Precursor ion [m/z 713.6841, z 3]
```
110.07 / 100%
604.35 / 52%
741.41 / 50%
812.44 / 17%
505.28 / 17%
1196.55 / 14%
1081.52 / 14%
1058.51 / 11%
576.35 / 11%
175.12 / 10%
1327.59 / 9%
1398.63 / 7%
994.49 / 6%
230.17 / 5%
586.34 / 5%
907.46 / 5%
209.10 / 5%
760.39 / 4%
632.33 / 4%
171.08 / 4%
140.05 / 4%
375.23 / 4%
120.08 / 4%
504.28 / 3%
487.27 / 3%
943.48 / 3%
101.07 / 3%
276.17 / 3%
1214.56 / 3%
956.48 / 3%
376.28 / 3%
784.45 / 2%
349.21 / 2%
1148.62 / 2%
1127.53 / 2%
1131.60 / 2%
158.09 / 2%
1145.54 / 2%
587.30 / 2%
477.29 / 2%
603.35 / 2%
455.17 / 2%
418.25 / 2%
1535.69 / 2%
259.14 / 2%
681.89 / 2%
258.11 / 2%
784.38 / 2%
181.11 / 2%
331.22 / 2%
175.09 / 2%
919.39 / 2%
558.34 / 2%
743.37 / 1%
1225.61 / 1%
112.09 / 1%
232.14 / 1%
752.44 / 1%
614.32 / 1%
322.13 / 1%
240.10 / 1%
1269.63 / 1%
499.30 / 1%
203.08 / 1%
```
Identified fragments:
imm. Q: 101.07
imm. H: 110.07
imm. R-NH3: 112.09
imm. F: 120.08
y1-NH3: 158.09
int AM-CO: 175.09
y1: 175.12
int HA-CO: 181.11
int AM: 203.08
int HA: 209.10
tag ion: 230.17
int QE-H2O: 240.10
int QE: 258.11
y2-NH3: 259.14
y2: 276.17
b1: 331.22
y3: 375.23
b2: 418.25
int HAMD: 455.17
a3: 477.29
b3-H2O: 487.27
y4: 504.28
b3: 505.28
a4: 576.35
b4-H2O: 586.34
b4: 604.35
y5: 632.33
b5: 741.41
y6-NH3: 743.37
y6: 760.39
a6: 784.45
b6: 812.44
y7: 907.46
b7: 943.48
y8: 994.49
b8: 1058.51
y9: 1081.52
b9-H2O: 1127.53
b9: 1145.54
y10: 1196.55
b10-H2O: 1214.56
y11: 1327.59
y12: 1398.63
y13: 1535.69
Peptide: (+229.16)-TSSVHAMDSSFQQEVTR, 99%
Modified residues: a TMT 6/10/11-plex tag on the N-terminus
Formula: C86[13C]4H144N25[15N]O32S
Calculated monoisotopic mass: 2138.0265 Da
Cleavages seen: 16 of 16
Protein match: Uncharacterized protein (NEMVEDRAFT_v1g225319, A8DV97)
Protein positions: 71-87
Species: Nematostella vectensis
Order taken from the database: none

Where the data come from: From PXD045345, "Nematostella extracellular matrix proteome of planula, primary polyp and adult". This sample is of Nematostella vectensis origin. The sample: material: decellularized mesoglea (extracellular matrix). The proteins were cleaved with trypsin. MS used: Q Exactive.